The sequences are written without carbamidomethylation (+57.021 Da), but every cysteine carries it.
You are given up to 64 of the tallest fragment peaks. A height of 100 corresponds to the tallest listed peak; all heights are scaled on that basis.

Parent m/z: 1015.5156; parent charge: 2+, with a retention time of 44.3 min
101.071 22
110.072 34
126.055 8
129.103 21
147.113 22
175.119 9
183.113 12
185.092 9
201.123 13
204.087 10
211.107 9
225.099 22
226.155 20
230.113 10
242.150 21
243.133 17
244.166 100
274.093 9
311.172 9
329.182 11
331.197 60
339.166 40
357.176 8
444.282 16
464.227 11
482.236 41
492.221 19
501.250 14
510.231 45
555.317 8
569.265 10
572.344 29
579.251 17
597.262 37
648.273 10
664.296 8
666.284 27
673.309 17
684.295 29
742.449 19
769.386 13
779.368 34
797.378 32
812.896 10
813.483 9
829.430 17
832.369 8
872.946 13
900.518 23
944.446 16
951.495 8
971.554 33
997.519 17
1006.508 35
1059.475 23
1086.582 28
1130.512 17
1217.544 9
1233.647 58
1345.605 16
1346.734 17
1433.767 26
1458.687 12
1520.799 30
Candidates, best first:
1. LGDSHSSIFDASAGIQLSPK - 99%
PTMs: none | Molecular formula: C88H140N24O31 | Monoisotopic mass: 2029.0116 Da | Precursor mass error: +2.5 ppm | Matched intensity: 86% | Cleavages seen: 17 of 19 | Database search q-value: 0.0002 | Source protein: Glyceraldehyde-3-phosphate dehydrogenase 3 (TDH3, P00359) | Position in protein: 285-304 | Organism: Saccharomyces cerevisiae | Specificity: one end was not made by the enzyme
Assignments:
101.071: immonium Q
110.072: immonium H
129.103: y1-H2O
147.113: y1
183.113: int. SI-H2O
185.092: int. SP
201.123: int. SI
225.099: int. SH
226.155: y2-H2O
230.113: int. ASA
242.150: int. IQ
244.166: y2
311.172: int. QLS-H2O
329.182: int. QLS
331.197: y3
444.282: y4
482.236: a5
492.221: b5-H2O
510.231: b5
555.317: y5-NH3
569.265: a6
572.344: y5
579.251: b6-H2O
597.262: b6
664.296: b14-H2O++
666.284: b7-H2O
673.309: b14++
684.295: b7
742.449: y7
769.386: a8
779.368: b8-H2O
797.378: b8
813.483: y8
829.430: y16++
872.946: y17++
900.518: y9
944.446: b9
971.554: y10
1006.508: prec-H2O++
1059.475: b10
1086.582: y11
1130.512: b11
1217.544: b12
1233.647: y12
1345.605: b14
1346.734: y13
1433.767: y14
1458.687: b15
1520.799: y15

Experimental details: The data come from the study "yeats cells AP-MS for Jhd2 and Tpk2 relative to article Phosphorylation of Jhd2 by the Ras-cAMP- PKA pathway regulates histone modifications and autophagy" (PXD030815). This one is from Saccharomyces cerevisiae. Sample details: material: affinity-purified protein complexes from cell lysate; medium: YPD rich medium; time: grown to OD600 1.0; extract: anti-FLAG or IgG bead affinity purification, on-bead trypsin digest. The protein sample was treated with trypsin for digestion. MS2 spectra: HCD, acquired on Q Exactive HF.